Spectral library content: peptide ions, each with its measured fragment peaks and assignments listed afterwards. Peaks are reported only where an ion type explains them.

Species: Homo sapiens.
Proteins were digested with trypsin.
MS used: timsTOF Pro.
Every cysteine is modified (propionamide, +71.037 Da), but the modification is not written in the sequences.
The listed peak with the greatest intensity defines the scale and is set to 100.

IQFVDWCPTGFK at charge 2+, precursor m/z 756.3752
{225.125, 5} = b2-17
{242.152, 39} = b2
{276.133, 5} = int(QF)
{351.204, 10} = y3
{362.174, 9} = y6(2+)
{372.190, 3} = b3-17
{389.221, 39} = b3
{401.182, 3} = int(VDW)
{403.197, 5} = int(PTGF)
{452.253, 4} = y4
{455.221, 4} = y7(2+)
{460.292, 5} = a4
{476.161, 4} = int(DWC)
{488.290, 17} = b4
{490.231, 7} = int(QFVD)
{531.290, 5} = y5-18
{548.252, 5} = int(FVDW)
{549.304, 100} = y5
{603.318, 13} = b5
{635.802, 8} = y10(2+)
{690.823, 29} = y11-18(2+)
{699.829, 9} = y11(2+)
{706.335, 6} = y6-17
{723.350, 48} = y6
{747.860, 4} = precursor-17(2+)
{789.397, 7} = b6
{909.428, 45} = y7
{963.441, 4} = b7
{1006.449, 3} = y8-18
{1024.456, 85} = y8
{1123.521, 57} = y9
{1270.589, 83} = y10
{1381.618, 7} = y11-17
{1382.629, 9} = y11-17 isotope
{1398.651, 3} = y11
Confidence in the match: 0.99